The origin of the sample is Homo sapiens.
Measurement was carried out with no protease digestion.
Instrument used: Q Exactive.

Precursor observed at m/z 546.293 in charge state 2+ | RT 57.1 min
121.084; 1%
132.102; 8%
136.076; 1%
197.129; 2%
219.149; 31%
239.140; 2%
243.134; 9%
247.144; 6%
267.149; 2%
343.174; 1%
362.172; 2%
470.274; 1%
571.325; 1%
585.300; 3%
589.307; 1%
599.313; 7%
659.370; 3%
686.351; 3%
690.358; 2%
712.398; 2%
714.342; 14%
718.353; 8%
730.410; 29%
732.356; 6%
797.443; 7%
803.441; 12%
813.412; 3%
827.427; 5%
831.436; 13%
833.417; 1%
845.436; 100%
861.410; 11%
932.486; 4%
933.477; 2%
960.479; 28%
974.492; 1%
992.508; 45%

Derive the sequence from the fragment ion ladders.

Precursor m/z = 546.293, charge = 2+, neutral mass = 1090.571 Da.

From the C-terminus, the y series, with water plus one proton (19.018) as its origin:
y1 132.102: +113.084 = L/I
y(n) 659.370: +527.268 = unidentified residues
y(n) 730.410: +71.040 = A
y(n) 845.436: +115.026 = D
y(n) 992.508: +147.072 = F
Taking the last y ion from MH+ leaves 99.07 = V

Series: b; read from: N-terminus; start: a proton (1.007):
b2 247.144: +246.137 = possibly F + V (order not shown)
b3 362.172: +115.028 = D
b5 589.307: +227.135 = possibly A + R, or L/I + N, or Q + V (order not shown)
b6 718.353: +129.046 = E
b7 831.436: +113.083 = L/I
b8 960.479: +129.043 = E
From the final b ion to the whole peptide (MH+ minus water): 113.09 = L/I

b 589.307 plus y 659.370 differs from the neutral mass plus two protons by 156.09 = R

The peptide matched here is VFDARELEL; its mass is calculated as 1090.566 Da. The masses do not tell L from I, so that choice is not read from the ladders.

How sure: 99%
Identified fragments: 132.102 (y1), 219.149 (a2), 243.134 (y2-H2O), 247.144 (b2), 343.174 (int. DAR), 362.172 (b3), 470.274 (int. AREL), 589.307 (b5), 659.370 (y5), 690.358 (a6), 712.398 (y6-H2O), 718.353 (b6), 730.410 (y6), 803.441 (a7), 827.427 (y7-H2O), 831.436 (b7), 845.436 (y7), 932.486 (a8), 960.479 (b8), 974.492 (y8-H2O), 992.508 (y8)